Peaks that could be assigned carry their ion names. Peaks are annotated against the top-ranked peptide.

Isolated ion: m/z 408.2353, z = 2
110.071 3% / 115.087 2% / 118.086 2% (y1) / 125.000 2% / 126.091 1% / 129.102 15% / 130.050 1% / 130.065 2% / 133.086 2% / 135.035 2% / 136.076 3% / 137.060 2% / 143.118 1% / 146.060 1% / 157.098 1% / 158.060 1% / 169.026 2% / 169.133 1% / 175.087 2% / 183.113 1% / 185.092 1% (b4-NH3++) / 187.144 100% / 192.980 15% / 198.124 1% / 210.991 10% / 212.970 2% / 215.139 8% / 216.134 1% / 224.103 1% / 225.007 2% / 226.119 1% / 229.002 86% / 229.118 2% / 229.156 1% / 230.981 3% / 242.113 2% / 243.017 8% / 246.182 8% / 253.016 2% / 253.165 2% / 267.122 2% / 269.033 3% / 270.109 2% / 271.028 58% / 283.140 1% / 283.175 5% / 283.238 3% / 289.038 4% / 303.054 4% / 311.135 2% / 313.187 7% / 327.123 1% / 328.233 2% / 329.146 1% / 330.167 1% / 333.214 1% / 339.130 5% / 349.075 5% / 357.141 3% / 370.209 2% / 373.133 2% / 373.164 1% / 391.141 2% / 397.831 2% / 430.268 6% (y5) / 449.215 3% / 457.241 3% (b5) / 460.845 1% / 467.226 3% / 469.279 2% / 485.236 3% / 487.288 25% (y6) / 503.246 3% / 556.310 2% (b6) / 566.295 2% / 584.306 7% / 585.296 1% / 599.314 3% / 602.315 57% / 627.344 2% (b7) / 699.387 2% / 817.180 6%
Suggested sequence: KEAGAVAAV
Chance of being right: 0.90
Matched intensity: 7% | Backbone bonds with an ion: 6 of 8 | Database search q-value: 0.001 | Protein: cGMP-dependent 3',5'-cyclic phosphodiesterase (PDE2A, O00408) | Position in protein: 153-161 | Taxon: Homo sapiens

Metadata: Sample: Homo sapiens. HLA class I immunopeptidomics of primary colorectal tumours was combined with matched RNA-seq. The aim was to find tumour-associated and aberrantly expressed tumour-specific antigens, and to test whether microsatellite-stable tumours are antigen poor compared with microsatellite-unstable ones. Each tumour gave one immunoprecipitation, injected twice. The workflow contained no protease digestion step. Run on Orbitrap Ascend.